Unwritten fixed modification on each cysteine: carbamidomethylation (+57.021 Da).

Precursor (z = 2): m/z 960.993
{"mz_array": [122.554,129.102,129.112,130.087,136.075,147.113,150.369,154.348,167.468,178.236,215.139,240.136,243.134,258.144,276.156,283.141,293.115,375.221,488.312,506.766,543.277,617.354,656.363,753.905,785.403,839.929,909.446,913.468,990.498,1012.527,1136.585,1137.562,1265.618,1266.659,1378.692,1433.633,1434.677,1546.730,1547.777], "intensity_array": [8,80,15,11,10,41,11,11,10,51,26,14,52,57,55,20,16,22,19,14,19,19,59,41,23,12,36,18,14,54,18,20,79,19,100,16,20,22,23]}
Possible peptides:
* LEGDKLEQVYEELVEK	very high, 99%
Modifications: none
Formula: C85H137N19O31
Share of listed intensity explained: 77%
Backbone bonds with an ion: 12 of 15
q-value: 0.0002
Observed mass: 1919.971 Da
Peak identities:
147.113 y1 +K
276.156 y2 +E
375.221 y3 +V
488.312 y4 +L
617.354 y5 +E
909.446 y7 +YE
1136.585 y9 +QV
1265.618 y10 +E
1378.692 y11 +L
753.905 y12++ +K
839.929 y14++ +GD
243.134 b2 +LE
543.277 b5 +GDK
656.363 b6 +L
785.403 b7 +E
913.468 b8 +Q
1012.527 b9 +V
506.766 b9++
129.102 y1-H2O
130.087 y1-NH3
258.144 y2-H2O
990.498 y8-H2O
215.139 a2
293.115 int(YE)
136.075 immonium Y

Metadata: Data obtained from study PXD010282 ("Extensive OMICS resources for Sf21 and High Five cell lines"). The study's record names Spodoptera frugiperda and Trichoplusia ni. Sample conditions: strain: High Five; material: cells; extract: tryptic peptides, high pH reversed-phase prefractionated; method: MaxQuant Andromeda peak list, HCD FTMS. The peptides come from proteins digested with trypsin. These are deconvoluted peaks, so an ion of higher charge, the precursor included, can appear at its 1+ m/z.